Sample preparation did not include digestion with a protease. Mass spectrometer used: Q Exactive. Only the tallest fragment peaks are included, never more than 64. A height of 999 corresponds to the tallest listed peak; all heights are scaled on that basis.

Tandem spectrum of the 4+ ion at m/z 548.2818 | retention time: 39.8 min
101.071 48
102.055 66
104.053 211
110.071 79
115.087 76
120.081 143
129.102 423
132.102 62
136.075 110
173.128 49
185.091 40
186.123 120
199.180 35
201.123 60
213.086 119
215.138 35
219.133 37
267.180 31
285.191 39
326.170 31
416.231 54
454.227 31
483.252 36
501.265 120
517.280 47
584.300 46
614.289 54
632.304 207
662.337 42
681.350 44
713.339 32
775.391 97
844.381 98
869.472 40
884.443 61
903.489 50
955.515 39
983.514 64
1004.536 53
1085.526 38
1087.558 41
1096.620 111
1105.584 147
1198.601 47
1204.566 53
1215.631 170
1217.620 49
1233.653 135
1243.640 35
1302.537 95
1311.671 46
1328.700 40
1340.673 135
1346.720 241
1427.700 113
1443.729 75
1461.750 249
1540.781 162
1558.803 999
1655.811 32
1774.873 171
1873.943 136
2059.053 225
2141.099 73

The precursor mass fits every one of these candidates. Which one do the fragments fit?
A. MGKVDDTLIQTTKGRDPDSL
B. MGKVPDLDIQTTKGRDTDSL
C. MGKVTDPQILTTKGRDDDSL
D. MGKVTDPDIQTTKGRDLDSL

D, sequence MGKVTDPDIQTTKGRDLDSL.

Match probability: 99%
Fragment ions:
y1 132.102
y2 219.133
y7 775.391
y8 903.489
y9 1004.536
y10 1105.584
y11 1233.653
y12 1346.720
y13 1461.750
y14 1558.803
y16 1774.873
y17 1873.943
y18^4+ 501.265
b4 416.231
b5 517.280
b6 632.304
b8 844.381
b10 1085.526
y2-H2O 201.123
y10-H2O 1087.558
y11-H2O 1215.631
y12-H2O 1328.700
y13-H2O 1443.729
y14-H2O 1540.781
y15-H2O 1655.811
b6-H2O 614.289
int(DP-CO) 185.091
int(GK) 186.123
int(DP) 213.086
int(GKV) 285.191
int(PDI) 326.170
int(PDIQ) 454.227
imm(Q) 101.071
imm(M) 104.053